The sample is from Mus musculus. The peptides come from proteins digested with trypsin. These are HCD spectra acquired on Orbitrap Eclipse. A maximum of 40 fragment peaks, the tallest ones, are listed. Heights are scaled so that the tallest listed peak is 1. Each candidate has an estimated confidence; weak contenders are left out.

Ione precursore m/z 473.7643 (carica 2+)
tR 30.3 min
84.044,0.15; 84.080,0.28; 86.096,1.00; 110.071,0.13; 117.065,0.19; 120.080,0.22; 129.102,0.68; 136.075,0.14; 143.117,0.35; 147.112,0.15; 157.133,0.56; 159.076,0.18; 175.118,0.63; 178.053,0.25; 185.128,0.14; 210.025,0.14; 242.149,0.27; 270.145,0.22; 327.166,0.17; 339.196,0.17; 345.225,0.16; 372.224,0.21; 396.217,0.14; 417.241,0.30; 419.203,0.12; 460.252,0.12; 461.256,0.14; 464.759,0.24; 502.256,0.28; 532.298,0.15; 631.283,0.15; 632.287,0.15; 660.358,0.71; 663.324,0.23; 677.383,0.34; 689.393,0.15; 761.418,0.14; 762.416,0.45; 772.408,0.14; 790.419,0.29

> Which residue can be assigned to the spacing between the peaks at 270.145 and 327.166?
Observed difference: 57.021. Matching residue: glycine (G). Residue mass: 57.021.

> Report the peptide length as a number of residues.
Its length is 9 residues.

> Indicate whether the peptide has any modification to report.
Yes. To be listed: acetylation on the N-terminus.

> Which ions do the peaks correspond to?
175.12,y1 +R
677.38,y6
339.20,y6^2+
417.24,y8^2+ +GV
270.15,b3 +(+42.01)-AGV
327.17,b4 +G
772.41,b8
461.26,y3-NH3
532.30,y4-NH3
660.36,y6-NH3
242.15,a3
464.76,prec-H2O^2+
120.08,Imm-F

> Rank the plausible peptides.
#1 (+42.01)-AGVGAAFRR (0.99)

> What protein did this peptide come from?
Transmembrane protein 256 (Tmem256, Q5F285), residues 2 to 10.